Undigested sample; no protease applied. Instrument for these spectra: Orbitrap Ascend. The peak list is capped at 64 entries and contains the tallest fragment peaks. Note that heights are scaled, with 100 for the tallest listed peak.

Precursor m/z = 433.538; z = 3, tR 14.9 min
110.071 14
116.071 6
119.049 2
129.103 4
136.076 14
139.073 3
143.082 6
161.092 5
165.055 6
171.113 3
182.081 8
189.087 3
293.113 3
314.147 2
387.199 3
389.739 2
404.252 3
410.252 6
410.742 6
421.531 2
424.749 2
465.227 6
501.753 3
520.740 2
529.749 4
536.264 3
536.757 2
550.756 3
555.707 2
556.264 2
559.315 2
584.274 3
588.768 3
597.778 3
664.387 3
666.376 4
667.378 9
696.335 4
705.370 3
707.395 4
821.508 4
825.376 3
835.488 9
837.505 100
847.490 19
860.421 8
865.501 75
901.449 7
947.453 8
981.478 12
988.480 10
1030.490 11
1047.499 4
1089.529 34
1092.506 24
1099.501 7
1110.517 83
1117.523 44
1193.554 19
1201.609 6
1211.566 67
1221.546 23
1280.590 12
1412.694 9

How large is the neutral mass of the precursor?
Mass (neutral) 1297.592 Da, computed as (m/z − 1.00728) × 3.

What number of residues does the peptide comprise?
Its length is 10 residues.

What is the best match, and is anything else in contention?
STERETRQEY
Estimated confidence: 0.99
Competing matches: n/a

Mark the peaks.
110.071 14 none
116.071 6 none
119.049 2 none
129.103 4 none
136.076 14 Imm-Y
139.073 3 none
143.082 6 none
161.092 5 a2
165.055 6 none
171.113 3 none
182.081 8 y1
189.087 3 b2
293.113 3 y2-H2O
314.147 2 none
387.199 3 int(TER)
389.739 2 none
404.252 3 none
410.252 6 none
410.742 6 none
421.531 2 none
424.749 2 none
465.227 6 none
501.753 3 none
520.740 2 none
529.749 4 none
536.264 3 none
536.757 2 none
550.756 3 b9-NH3²⁺
555.707 2 none
556.264 2 none
559.315 2 none
584.274 3 none
588.768 3 none
597.778 3 y9-NH3²⁺
664.387 3 none
666.376 4 none
667.378 9 none
696.335 4 y5
705.370 3 none
707.395 4 none
821.508 4 none
825.376 3 y6
835.488 9 none
837.505 100 none
847.490 19 none
860.421 8 b7
865.501 75 none
901.449 7 none
947.453 8 none
981.478 12 y7
988.480 10 b8
1030.490 11 none
1047.499 4 none
1089.529 34 a9
1092.506 24 y8-H2O
1099.501 7 none
1110.517 83 y8
1117.523 44 b9
1193.554 19 y9-H2O
1201.609 6 none
1211.566 67 y9
1221.546 23 none
1280.590 12 none
1412.694 9 none

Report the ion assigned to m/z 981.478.
The peak at m/z 981.478 is the ion y7, which here means the last 7 residues (RETRQEY), charge 1+.

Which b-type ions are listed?
b2, b7, b8 and b9.